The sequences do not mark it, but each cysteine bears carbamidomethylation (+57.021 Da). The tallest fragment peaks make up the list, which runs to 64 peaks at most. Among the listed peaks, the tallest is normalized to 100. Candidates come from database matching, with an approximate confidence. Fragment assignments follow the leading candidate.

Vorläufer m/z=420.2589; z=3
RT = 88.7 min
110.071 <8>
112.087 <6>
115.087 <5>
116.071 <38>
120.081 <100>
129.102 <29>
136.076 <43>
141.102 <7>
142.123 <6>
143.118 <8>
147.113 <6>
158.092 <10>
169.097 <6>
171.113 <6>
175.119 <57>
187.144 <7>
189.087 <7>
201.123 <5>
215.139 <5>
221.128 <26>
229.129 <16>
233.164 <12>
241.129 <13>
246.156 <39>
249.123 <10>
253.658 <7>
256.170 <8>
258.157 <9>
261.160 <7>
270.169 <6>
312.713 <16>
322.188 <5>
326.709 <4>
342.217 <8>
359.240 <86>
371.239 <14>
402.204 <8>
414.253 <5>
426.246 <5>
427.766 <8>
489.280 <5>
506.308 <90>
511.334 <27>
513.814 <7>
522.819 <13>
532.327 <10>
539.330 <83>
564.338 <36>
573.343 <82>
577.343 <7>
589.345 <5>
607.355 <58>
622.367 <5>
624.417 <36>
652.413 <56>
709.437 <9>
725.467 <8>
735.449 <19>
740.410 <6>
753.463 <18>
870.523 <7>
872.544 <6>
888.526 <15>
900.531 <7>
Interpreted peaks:
175.12 y1
246.16 y2
359.24 y3
506.31 y4
253.66 y4^2
607.36 y5
888.53 y8
522.82 y9^2
573.34 y10^2
215.14 b2
371.24 b3
539.33 b5
270.17 b5^2
652.41 b6
326.71 b6^2
753.46 b7
900.53 b8
158.09 y1-17
229.13 y2-17
342.22 y3-17
489.28 y4-17
589.35 y5-18
870.52 y8-18
513.81 y9-18^2
564.34 y10-18^2
261.16 b5-18^2
735.45 b7-18
187.14 a2
511.33 a5
624.42 a6
725.47 a7
414.25 prec-18^3
141.10 internal-PA-28
169.10 internal-PA
221.13 internal-TF-28
249.12 internal-TF
258.16 internal-TR
426.25 internal-TRPA
112.09 imm. R-17
120.08 imm. F
Ranked matches: {"ITRPALTFLAR": "99%"}
Modifications: none
Elemental formula: C58H99N17O14
Error: -0.7 ppm
Share of listed intensity explained: 79%
Cleavages seen: 9 of 10
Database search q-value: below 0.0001
Order not shown by the fragments: P4-A5

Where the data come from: The biological source of the sample is Mus musculus. Sample details: genotype: wild type; material: spleen; extract: integral membrane fraction (carbonate-extracted); time: adult. Proteolysis: trypsin.